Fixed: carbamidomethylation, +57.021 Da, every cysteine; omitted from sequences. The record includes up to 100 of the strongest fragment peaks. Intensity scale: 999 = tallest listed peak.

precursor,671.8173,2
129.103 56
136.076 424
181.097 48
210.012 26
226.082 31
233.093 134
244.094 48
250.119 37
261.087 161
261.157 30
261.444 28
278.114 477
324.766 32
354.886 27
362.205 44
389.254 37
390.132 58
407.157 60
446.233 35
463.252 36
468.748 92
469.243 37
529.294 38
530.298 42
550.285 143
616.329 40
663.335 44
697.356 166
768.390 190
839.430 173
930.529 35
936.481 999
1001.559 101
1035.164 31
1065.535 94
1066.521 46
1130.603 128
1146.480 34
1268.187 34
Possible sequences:
- YNEPAAFSTTNK (high)
Calculated mass: 1341.6201 Da | Precursor error: -0.0 ppm | Share of listed intensity explained: 77% | Bond coverage: 9 of 11 | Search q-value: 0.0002 | Order not fixed by the main ion series: Y1-N2, N11-K12
Identified fragments:
- 261.157: y2
- 362.205: y3
- 463.252: y4
- 550.285: y5
- 697.356: y6
- 768.390: y7
- 839.430: y8
- 936.481: y9
- 468.748: y9++
- 1065.535: y10
- 278.114: b2
- 407.157: b3
- 129.103: y1-H2O
- 261.087: b2-NH3
- 390.132: b3-NH3
- 250.119: a2
- 226.082: int NE-H2O
- 244.094: int NE
- 136.076: imm Y

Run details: Organisms in this study: Spodoptera frugiperda and Trichoplusia ni. Sample details: strain: High Five; material: cells; extract: tryptic peptides, high pH reversed-phase prefractionated; method: MaxQuant Andromeda peak list, HCD FTMS. Digest: trypsin. The peak lists were processed by MaxQuant, which moves fragments of known charge to their 1+ m/z.